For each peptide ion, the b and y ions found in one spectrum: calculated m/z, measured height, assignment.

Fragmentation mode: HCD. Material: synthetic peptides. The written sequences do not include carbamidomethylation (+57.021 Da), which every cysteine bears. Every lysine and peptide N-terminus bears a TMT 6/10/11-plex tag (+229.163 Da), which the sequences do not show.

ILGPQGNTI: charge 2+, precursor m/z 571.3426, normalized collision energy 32
[132.10,8] y_1
[233.15,33] y_2
[343.25,33] b_1
[456.34,38] b_2
[513.36,100] b_3
[610.41,4] b_4
[738.47,76] b_5
[795.49,51] b_6
[909.54,38] b_7
[1010.58,7] b_8

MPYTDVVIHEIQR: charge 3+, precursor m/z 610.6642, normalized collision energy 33
[175.12,16] y_1
[303.18,6] y_2
[341.69,69] y_5^2
[361.21,32] b_1
[398.23,28] y_6^2
[416.26,21] y_3
[447.76,10] y_7^2
[458.26,2] b_2
[497.30,15] y_8^2
[545.30,48] y_4
[554.81,2] y_9^2
[605.33,7] y_10^2
[621.33,22] b_3
[643.34,6] b_9^2
[682.36,100] y_5
[707.87,8] b_10^2
[722.37,8] b_4
[735.39,7] y_12^2
[764.41,3] b_11^2
[795.45,64] y_6
[828.44,1] b_12^2
[837.40,98] b_5
[894.52,25] y_7
[936.47,45] b_6
[993.58,4] y_8
[1035.54,30] b_7
[1108.61,4] y_9
[1148.62,12] b_8
[1209.66,1] y_10

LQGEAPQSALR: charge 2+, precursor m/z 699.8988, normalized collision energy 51
[175.12,99] y_1
[288.20,7] y_2
[343.25,53] b_1
[359.24,5] y_3
[446.27,7] y_4
[471.31,35] b_2
[528.33,37] b_3
[574.33,2] y_5
[657.38,100] b_4
[671.38,8] y_6
[728.41,34] b_5
[742.42,6] y_7
[928.48,2] y_9
[1056.54,1] y_10

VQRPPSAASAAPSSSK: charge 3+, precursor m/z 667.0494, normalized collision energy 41
[307.20,3] b_3^2
[329.24,19] b_1
[355.73,1] b_4^2
[367.72,16] y_5^2
[376.28,28] y_1
[403.23,1] y_6^2
[404.26,1] b_5^2
[447.77,5] b_6^2
[457.30,14] b_2
[463.31,28] y_2
[483.29,7] b_7^2
[518.81,10] b_8^2
[550.34,44] y_3
[562.32,46] b_9^2
[597.84,47] b_10^2
[613.40,15] b_3
[633.36,28] b_11^2
[637.37,67] y_4
[681.89,2] b_12^2
[693.87,7] y_13^2
[725.40,4] b_13^2
[734.42,100] y_5
[768.92,2] b_14^2
[771.93,1] y_14^2
[805.46,17] y_6
[812.44,2] b_15^2
[835.95,3] y_15^2
[876.50,7] y_7
[894.54,2] b_6
[963.53,7] y_8
[965.57,3] b_7
[1034.57,3] y_9
[1036.61,4] b_8
[1105.61,3] y_10
[1123.64,5] b_9
[1192.64,1] y_11
[1194.68,8] b_10
[1265.72,11] b_11
[1289.69,1] y_12
[1386.74,4] y_13
[1670.90,1] y_15

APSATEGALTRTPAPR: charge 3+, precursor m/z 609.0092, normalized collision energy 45
[175.12,63] y_1
[220.63,3] y_4^2
[272.17,29] y_2
[301.21,100] b_1
[343.21,9] y_3
[398.26,5] b_2
[440.26,62] y_4
[456.27,3] y_8^2
[485.29,48] b_3
[520.30,30] y_10^2
[541.31,32] y_5
[556.33,67] b_4
[584.83,4] y_11^2
[635.35,4] y_12^2
[642.86,8] b_11^2
[657.38,35] b_5
[670.87,8] y_13^2
[693.38,5] b_12^2
[697.41,3] y_6
[714.38,10] y_14^2
[741.91,6] b_13^2
[762.91,37] y_15^2
[777.43,4] b_14^2
[786.42,14] b_6
[825.95,5] b_15^2
[843.44,33] b_7
[914.48,21] b_8
[1027.56,5] b_9
[1128.61,6] b_10

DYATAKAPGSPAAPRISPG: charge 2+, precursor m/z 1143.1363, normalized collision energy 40
[173.09,24] y_2
[260.12,7] y_3
[345.20,100] b_1
[508.26,41] b_2
[579.30,37] b_3
[626.36,36] y_6
[680.35,35] b_4
[697.40,20] y_7
[710.90,18] b_10^2
[751.38,25] b_5
[768.44,17] y_8
[794.94,19] b_12^2
[830.46,17] b_13^2
[865.49,28] y_9
[952.52,16] y_10
[957.04,6] b_15^2
[971.04,16] y_18^2
[1009.54,7] y_11
[1106.60,92] y_12
[1108.64,42] b_6
[1177.63,36] y_13
[1179.68,22] b_7
[1534.89,13] y_14
[1605.93,6] y_15

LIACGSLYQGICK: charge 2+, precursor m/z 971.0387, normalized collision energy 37
[343.25,100] b_1
[376.28,45] y_1
[456.34,55] b_2
[527.38,28] b_3
[536.31,53] y_2
[649.39,11] y_3
[687.41,12] b_4
[706.41,41] y_4
[744.43,12] b_5
[831.46,36] b_6
[834.47,20] y_5
[944.54,24] b_7
[997.53,23] y_6
[1107.61,21] b_8
[1110.62,8] y_7
[1197.65,6] y_8
[1235.67,10] b_9
[1254.67,11] y_9
[1292.69,9] b_10
[1405.77,6] b_11
[1414.70,10] y_10
[1485.74,13] y_11
[1565.80,4] b_12
[1598.82,10] y_12

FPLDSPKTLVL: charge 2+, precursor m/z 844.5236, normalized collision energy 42
[231.17,34] y_2
[344.25,6] y_3
[377.24,100] b_1
[474.29,7] b_2
[587.38,7] b_3
[622.38,10] b_7^2
[672.90,15] b_8^2
[702.40,47] b_4
[729.44,9] b_9^2
[778.98,2] b_10^2
[789.43,10] b_5
[886.49,11] b_6
[899.61,18] y_6
[986.64,14] y_7
[1101.67,4] y_8
[1311.81,8] y_10

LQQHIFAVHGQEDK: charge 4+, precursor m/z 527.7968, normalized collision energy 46
[343.25,52] b_1
[368.72,71] b_4^2
[376.28,70] y_1
[425.26,22] b_5^2
[471.31,87] b_2
[471.75,12] y_6^2
[491.30,33] y_2
[498.80,14] b_6^2
[534.31,10] b_7^2
[599.37,100] b_3
[620.35,24] y_3
[736.43,33] b_4
[748.40,9] y_4
[805.43,35] y_5
[849.51,3] b_5
[942.48,7] y_6
[996.58,3] b_6

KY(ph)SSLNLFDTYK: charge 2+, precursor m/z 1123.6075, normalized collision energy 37
[376.28,75] y_1
[539.34,31] y_2
[587.43,38] b_1
[616.33,14] b_6^2
[640.39,100] y_3
[672.87,10] b_7^2
[746.40,6] b_8^2
[755.41,25] y_4
[803.92,14] b_9^2
[830.46,9] b_2
[902.48,15] y_5
[1004.52,11] b_4
[1015.57,14] y_6
[1117.61,7] b_5
[1129.61,14] y_7
[1231.65,22] b_6
[1242.69,7] y_8
[1329.73,6] y_9
[1344.73,12] b_7
[1416.76,4] y_10
[1606.83,28] b_9